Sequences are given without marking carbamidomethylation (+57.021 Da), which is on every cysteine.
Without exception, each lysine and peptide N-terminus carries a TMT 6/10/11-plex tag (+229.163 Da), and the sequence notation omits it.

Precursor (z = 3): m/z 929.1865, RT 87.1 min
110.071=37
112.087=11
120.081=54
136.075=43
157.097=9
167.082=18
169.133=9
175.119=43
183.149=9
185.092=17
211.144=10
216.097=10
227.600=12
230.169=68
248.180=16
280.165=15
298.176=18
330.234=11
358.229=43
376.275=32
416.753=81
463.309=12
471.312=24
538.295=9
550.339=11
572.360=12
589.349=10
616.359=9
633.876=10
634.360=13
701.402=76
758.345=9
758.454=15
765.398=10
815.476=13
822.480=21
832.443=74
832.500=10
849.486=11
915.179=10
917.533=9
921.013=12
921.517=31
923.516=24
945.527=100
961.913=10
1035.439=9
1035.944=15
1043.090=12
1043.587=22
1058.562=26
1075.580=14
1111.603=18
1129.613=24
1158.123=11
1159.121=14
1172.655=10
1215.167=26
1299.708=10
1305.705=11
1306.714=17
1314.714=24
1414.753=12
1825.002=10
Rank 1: QLTEMLPSILNQLGADSLTSLRR - good, 90%
Formula: C117[13C]4H210N33[15N]O38S
Precursor error: +0.2 ppm
Share of listed intensity explained: 59%
Cleavages seen: 10 of 22
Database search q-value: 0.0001
From protein: Transcription factor BTF3 (Btf3, Q64152)
Organism: Mus musculus
Measured neutral mass: 2784.538 Da
Annotated peaks: {"b6": 945.527, "y7^2": 416.753, "b4": 701.402, "b5": 832.443, "intact tag": 230.169, "y1": 175.119, "b1": 358.229, "y10-NH3": 1058.562, "b8": 1129.613, "precursor-NH3^3": 923.516, "b2": 471.312, "internal-LPS": 298.176, "b8-H2O": 1111.603, "internal-PS-H2O": 167.082, "internal-PS": 185.092, "internal-LPS-H2O": 280.165, "y10": 1075.580, "y7-NH3": 815.476, "b3": 572.360, "y17^2": 921.013, "a1": 330.234, "imm. R-NH3": 112.087, "y21^2": 1158.123, "y7": 832.500, "internal-LP": 211.144, "y12-NH3": 1299.708, "internal-PS-CO": 157.097, "y10^2": 538.295, "a6": 917.533, "internal-LP-CO": 183.149}

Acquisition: Sampled organism(s): Mus musculus. Tissue lysis in RIPA, acetone precipitation, trypsin digestion, TMT11plex labelling, ZIC-HILIC glycopeptide enrichment; Vanquish Neo nanoLC, Orbitrap Exploris 240, DDA stepped HCD. Sample conditions: strain: C57BL/6N; sex: male and female mixed in TMT set. Protease used: trypsin. Precursors were fragmented using HCD; instrument: Orbitrap Exploris 240.